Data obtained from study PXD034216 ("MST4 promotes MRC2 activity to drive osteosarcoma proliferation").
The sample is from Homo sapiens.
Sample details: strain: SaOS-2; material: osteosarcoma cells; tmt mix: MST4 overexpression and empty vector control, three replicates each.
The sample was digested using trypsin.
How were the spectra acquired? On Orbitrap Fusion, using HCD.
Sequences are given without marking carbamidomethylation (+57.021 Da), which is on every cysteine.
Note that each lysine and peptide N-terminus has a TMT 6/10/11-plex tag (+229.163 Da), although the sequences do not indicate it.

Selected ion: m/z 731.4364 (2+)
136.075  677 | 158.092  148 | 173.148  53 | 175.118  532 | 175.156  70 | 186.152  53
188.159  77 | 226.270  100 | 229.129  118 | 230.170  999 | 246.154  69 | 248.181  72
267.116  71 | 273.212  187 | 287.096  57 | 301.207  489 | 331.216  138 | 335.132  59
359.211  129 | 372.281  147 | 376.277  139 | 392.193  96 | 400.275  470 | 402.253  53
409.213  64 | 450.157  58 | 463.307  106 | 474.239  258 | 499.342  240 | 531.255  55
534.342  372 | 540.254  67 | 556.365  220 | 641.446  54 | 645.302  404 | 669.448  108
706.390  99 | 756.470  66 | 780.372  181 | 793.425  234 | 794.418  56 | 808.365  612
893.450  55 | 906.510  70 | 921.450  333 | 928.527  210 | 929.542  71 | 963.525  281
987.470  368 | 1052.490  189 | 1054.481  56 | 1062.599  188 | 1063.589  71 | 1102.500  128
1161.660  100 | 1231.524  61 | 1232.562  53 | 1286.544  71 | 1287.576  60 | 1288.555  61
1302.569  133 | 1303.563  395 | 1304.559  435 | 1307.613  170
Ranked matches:
#1 AVVGLSGDASK	0.99
Formula: C58[13C]8H114N14[15N]2O20; Theoretical neutral mass: 1460.8604 Da; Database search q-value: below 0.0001; From protein: Vacuolar protein sorting-associated protein 8 homolog (VPS8, Q8N3P4); Position in protein: 530-540; Taxon: Homo sapiens; Precursor neutral mass: 1460.858 Da; Residues the ladder does not order: G7-D8
Ions assigned: y1 at 376.277 | y2 at 463.307 | y3 at 534.342 | y5 at 706.390 | y6 at 793.425 | y7 at 906.510 | y8 at 963.525 | y9 at 1062.599 | y10 at 1161.660 | b1 at 301.207 | b2 at 400.275 | b3 at 499.342 | b4 at 556.365 | b5 at 669.448 | b6 at 756.470 | b8 at 928.527 | a1 at 273.212 | a2 at 372.281 | intact tag at 230.170